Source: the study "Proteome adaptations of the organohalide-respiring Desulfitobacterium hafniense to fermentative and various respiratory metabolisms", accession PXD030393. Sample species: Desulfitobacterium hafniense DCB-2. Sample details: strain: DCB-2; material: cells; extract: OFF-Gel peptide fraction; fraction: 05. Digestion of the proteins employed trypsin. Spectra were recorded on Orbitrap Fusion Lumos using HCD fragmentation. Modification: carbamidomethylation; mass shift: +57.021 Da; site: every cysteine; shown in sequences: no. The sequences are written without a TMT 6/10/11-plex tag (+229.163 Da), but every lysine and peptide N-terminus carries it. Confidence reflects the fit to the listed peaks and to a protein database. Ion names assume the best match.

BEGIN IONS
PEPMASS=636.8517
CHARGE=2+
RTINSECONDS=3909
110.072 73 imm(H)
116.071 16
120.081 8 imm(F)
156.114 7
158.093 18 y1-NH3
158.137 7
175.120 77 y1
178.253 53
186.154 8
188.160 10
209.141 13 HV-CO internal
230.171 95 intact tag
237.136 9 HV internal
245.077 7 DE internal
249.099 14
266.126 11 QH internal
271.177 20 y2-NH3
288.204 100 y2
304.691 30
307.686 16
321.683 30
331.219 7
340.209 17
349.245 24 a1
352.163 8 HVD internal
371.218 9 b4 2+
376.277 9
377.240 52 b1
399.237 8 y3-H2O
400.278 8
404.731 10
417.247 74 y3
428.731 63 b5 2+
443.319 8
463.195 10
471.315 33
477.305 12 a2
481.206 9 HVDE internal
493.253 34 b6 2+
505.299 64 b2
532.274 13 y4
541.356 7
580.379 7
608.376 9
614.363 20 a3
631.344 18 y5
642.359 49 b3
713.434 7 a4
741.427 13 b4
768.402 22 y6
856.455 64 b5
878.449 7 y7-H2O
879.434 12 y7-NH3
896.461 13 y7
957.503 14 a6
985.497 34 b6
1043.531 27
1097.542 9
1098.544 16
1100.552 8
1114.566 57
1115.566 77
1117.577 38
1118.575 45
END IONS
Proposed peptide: FQHVDELR (prob. 0.99)
Modified residues: only the fixed ones; Elemental formula: C54[13C]4H90N15[15N]O16; Calculated monoisotopic mass: 1271.6825 Da; Intensity explained: 64%; Species: Desulfitobacterium hafniense; Measured neutral mass: 1271.689 Da; Residues the ladder does not order: none